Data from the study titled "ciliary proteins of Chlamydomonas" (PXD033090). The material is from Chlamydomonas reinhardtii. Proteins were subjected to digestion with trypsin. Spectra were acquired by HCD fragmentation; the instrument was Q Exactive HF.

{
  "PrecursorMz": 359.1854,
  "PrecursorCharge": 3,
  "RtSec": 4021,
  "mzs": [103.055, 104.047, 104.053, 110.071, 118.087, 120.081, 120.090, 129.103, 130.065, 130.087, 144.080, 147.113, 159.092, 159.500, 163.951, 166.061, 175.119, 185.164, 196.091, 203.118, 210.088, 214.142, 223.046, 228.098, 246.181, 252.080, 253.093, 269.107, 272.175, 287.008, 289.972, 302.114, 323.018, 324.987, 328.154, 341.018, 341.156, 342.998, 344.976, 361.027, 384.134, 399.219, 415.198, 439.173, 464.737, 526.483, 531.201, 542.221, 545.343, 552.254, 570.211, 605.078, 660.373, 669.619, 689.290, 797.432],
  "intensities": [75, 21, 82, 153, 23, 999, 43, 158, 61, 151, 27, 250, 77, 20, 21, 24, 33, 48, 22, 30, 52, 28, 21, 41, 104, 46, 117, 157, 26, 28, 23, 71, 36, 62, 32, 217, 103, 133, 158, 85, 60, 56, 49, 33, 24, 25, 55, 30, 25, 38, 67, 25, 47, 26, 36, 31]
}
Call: FMHDWIVK [firm, 99%]
Chemical formula: C52H74N12O11S | Calculated mass: 1074.5321 Da | Intensity explained: 63% | Source protein: Uncharacterized protein (CHLRE_17g700200v5, A0A2K3CNV7) | Residues: 91-98 | Species: Chlamydomonas reinhardtii | Neutral mass: 1074.534 Da
Peak assignments:
immonium M 104.053
immonium H 110.071
immonium F 120.081
y1-H2O+ 129.103
y1-NH3+ 130.087
y1+ 147.113
immonium W 159.092
y2+ 246.181
internal HD 253.093
internal MH 269.107
internal DW 302.114
internal MHD 384.134
y6++ 399.219
internal DWI 415.198
internal HDW 439.173
y7++ 464.737
b4+ 531.201
y4+ 545.343
internal HDWI 552.254
internal MHDW 570.211
y5+ 660.373
y6+ 797.432